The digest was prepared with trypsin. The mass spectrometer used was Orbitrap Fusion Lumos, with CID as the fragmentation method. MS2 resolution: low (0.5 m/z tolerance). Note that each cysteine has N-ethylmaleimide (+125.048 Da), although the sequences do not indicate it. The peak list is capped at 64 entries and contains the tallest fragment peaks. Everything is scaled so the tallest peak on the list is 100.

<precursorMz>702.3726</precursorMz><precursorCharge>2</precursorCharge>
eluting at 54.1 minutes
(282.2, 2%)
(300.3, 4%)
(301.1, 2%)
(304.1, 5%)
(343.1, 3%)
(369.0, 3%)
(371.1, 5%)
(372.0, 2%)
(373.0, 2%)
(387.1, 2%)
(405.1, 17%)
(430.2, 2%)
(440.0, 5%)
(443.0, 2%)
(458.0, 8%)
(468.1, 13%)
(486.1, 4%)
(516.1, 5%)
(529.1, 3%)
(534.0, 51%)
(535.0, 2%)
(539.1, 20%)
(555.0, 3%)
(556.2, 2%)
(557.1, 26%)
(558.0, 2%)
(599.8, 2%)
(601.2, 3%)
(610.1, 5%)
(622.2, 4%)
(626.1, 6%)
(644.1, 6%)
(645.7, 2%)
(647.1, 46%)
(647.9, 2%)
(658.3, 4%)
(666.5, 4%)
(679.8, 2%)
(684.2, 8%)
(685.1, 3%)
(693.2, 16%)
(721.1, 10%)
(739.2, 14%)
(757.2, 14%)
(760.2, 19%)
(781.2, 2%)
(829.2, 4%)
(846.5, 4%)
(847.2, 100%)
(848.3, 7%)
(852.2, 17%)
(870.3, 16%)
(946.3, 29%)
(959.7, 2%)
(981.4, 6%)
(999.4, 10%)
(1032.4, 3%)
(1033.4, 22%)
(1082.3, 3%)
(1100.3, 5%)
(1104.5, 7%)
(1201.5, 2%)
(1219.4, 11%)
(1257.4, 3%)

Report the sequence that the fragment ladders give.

Precursor m/z 702.3726, charge 2+, neutral mass 1402.731 Da.

y ions in order from the C-terminus, measured from water plus a proton (19.018):
y2 304.1: +285.1 = a gap (could be C(+125.05) + G, or E + R, or V + W, in either order)
y3 405.1: +101.0 = T
y4 534.0: +128.9 = E
y5 647.1: +113.1 = L/I
y6 760.2: +113.1 = L/I
y7 847.2: +87.0 = S
y8 946.3: +99.1 = V
y9 1033.4: +87.1 = S
y10 1104.5: +71.1 = A
y11 1219.4: +114.9 = D
Gap from the last y ion to MH+: 184.3 = a gap (could be A + L/I, or P + S, in either order)

b ions in order from the N-terminus, measured from a proton (1.007):
b 371.1: +370.1 = an open gap
b 458.0: +86.9 = S
b 557.1: +99.1 = V
b 644.1: +87.0 = S
b 757.2: +113.1 = L/I
b 870.3: +113.1 = L/I
b 999.4: +129.1 = E
b 1100.3: +100.9 = T
(MH+ - H2O) less the final b ion: 285.4 = a gap (could be C(+125.05) + G, or E + R, or V + W, in either order)

These steps get as far as <gap 184.3>DASVSLLET<gap 285.1>, leaving the gaps open. L is written for L/I.

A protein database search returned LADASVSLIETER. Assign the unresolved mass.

The gap of 184.3 is LA, calculated 184.121.
The gap of 285.1 is ER, calculated 285.144.
Peptide mass: 1402.730 Da (calculated).

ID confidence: confident
Annotated peaks:
304.1: y2
371.1: b4
405.1: y3
440.0: b5-H2O
458.0: b5
516.1: y4-H2O
529.1: a6
534.0: y4
535.0: y4 M+1
539.1: b6-H2O
557.1: b6
558.0: b6 M+1
610.1: y11++
626.1: b7-H2O
644.1: b7
645.7: y12++
647.1: y5
693.2: precursor-H2O++
739.2: b8-H2O
757.2: b8
760.2: y6
829.2: y7-H2O
847.2: y7
848.3: y7 M+1
852.2: b9-H2O
870.3: b9
946.3: y8
981.4: b10-H2O
999.4: b10
1033.4: y9
1082.3: b11-H2O
1100.3: b11
1104.5: y10
1219.4: y11